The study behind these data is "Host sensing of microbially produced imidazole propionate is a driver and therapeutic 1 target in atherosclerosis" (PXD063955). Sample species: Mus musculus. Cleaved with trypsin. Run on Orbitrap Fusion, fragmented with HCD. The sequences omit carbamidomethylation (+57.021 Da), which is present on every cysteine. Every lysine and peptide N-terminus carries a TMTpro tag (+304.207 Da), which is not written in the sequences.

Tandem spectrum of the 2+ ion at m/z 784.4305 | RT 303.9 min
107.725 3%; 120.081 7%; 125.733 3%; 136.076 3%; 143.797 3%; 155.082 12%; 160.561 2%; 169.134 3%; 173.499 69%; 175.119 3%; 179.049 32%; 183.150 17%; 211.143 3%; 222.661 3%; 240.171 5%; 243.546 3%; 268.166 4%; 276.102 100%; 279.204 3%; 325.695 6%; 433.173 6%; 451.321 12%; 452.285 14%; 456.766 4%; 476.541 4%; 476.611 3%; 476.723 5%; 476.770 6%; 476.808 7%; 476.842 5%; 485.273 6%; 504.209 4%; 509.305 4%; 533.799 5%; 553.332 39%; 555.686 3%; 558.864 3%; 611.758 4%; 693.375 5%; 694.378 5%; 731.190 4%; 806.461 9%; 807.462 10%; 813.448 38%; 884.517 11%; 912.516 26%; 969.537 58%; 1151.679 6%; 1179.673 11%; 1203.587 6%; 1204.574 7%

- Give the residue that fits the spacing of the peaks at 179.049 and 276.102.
  Observed 97.053, residue mass 97.053, matched to proline (P).

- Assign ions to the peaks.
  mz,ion
179.049,y1
276.102,y2
452.285,b1
553.332,b2
813.448,b4
912.516,b5
969.537,b6
1179.673,b8
884.517,a5
1151.679,a8
155.082,int GP
183.150,int PI-CO
211.143,int PI
268.166,int GPI
120.081,immonium F
136.076,immonium Y

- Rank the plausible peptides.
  {"FTPYVGPIIPC": "99%"}

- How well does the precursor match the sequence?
  Expected m/z 784.4293; deviation +1.5 ppm.